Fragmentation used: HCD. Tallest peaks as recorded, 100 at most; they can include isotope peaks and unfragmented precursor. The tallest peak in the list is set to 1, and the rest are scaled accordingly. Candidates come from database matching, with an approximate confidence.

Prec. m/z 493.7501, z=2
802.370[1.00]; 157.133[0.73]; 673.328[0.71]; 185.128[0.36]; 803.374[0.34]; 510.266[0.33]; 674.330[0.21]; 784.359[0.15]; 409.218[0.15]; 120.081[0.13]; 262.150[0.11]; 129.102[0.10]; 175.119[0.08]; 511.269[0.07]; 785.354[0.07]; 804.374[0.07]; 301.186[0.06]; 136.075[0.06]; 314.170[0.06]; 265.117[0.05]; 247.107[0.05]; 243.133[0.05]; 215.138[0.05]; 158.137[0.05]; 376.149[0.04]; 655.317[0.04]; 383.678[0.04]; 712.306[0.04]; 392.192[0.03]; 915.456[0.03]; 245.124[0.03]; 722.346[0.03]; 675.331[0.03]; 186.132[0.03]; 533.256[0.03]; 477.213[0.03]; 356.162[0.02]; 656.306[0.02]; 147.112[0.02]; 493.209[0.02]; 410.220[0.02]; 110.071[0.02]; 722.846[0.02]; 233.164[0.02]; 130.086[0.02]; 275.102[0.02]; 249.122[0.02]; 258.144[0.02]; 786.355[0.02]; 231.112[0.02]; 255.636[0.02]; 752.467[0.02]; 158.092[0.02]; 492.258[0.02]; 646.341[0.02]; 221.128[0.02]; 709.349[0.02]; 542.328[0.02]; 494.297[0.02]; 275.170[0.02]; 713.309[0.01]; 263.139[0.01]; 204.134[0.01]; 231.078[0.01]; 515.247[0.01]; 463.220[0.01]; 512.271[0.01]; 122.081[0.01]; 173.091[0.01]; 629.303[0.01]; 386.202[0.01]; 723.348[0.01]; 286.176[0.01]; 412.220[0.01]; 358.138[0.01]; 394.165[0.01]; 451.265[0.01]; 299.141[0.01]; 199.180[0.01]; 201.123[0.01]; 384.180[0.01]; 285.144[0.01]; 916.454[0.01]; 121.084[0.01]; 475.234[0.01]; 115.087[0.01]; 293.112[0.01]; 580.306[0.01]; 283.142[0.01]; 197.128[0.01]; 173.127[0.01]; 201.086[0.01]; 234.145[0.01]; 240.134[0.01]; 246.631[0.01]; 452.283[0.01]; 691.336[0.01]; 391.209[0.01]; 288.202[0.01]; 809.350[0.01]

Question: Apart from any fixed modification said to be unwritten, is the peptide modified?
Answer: No modification to report.

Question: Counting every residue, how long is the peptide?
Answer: 8 residues.

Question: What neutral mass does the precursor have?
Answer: 985.486 Da, i.e. (m/z − 1.00728) × 2.

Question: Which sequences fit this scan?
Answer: ALEYTFSR 99%

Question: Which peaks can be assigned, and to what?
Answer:
120.08 → imm F
121.08 → imm F isotope
136.08 → imm Y
157.13 → a2
158.09 → y1-NH3
158.14 → a2 isotope
175.12 → y1
185.13 → b2
186.13 → b2 isotope
215.14 → int. LE-CO
221.13 → int. TF-CO
231.11 → int. TF-H2O
243.13 → int. LE
245.12 → y2-NH3
246.63 → y4-H2O++
247.11 → int. YT-H2O
249.12 → int. TF
255.64 → y4++
262.15 → y2
265.12 → int. YT
275.10 → int. EY-H2O
286.18 → a3
293.11 → int. EY
314.17 → b3
391.21 → y3-H2O
392.19 → y3-NH3
409.22 → y3
410.22 → y3 isotope
492.26 → y4-H2O
510.27 → y4
511.27 → y4 isotope
512.27 → y4 2nd isotope
655.32 → y5-H2O
656.31 → y5-NH3
673.33 → y5
674.33 → y5 isotope
675.33 → y5 2nd isotope
784.36 → y6-H2O
802.37 → y6
803.37 → y6 isotope
804.37 → y6 2nd isotope
915.46 → y7
916.45 → y7 isotope

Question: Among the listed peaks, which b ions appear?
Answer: b2 and b3.